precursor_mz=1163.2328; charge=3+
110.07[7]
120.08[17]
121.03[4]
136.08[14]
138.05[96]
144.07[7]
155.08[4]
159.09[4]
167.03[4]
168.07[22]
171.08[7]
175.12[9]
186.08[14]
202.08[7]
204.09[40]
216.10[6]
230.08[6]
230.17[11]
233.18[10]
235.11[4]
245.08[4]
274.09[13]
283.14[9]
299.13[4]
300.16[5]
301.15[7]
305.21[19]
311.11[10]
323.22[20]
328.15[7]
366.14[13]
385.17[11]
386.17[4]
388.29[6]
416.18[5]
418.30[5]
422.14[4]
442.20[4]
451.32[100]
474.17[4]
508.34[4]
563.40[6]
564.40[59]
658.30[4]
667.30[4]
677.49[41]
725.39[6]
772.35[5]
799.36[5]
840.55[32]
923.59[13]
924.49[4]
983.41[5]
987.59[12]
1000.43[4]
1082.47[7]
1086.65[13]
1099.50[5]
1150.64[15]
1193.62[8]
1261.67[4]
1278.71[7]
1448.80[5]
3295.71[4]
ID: NSVDELNNNVEAVSQTSSSSFQYM[+15.9949]YLLK[+304.2071]
Assignment confidence: very high
Formula: C144[13C]7H236N36[15N]2O54S
Theoretical neutral mass: 3486.6785 Da
Precursor error: -0.6 ppm
Intensity explained: 54%
Bonds covered: 14 of 27
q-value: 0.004
Protein match: Fibrinogen beta chain (FGB, P02675)
Peak assignments:
imm. F: 120.08
imm. Y: 136.08
b_2: 202.08
int SQ: 216.10
int SF: 235.11
int DE: 245.08
b_3-H2O: 283.14
int VEA: 300.16
b_3: 301.15
cleaved tag: 305.21
int YM[+15.9949]: 311.11
b_4: 416.18
int NNNV: 442.20
y_1: 451.32
int YM[+15.9949]Y: 474.17
y_2: 564.40
b_6: 658.30
y_3: 677.49
b_7: 772.35
y_4: 840.55
y_5-CH4SO: 923.59
b_9-NH3: 983.41
y_5: 987.59
b_9: 1000.43
b_10-NH3: 1082.47
y_6-CH4SO: 1086.65
b_10: 1099.50
y_6: 1150.64
y_7-NH3: 1261.67
y_7: 1278.71
y_9-CH4SO: 1448.80

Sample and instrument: The sample material stems from Homo sapiens. Protein cleavage by trypsin. Acquisition: HCD on Orbitrap Exploris 480.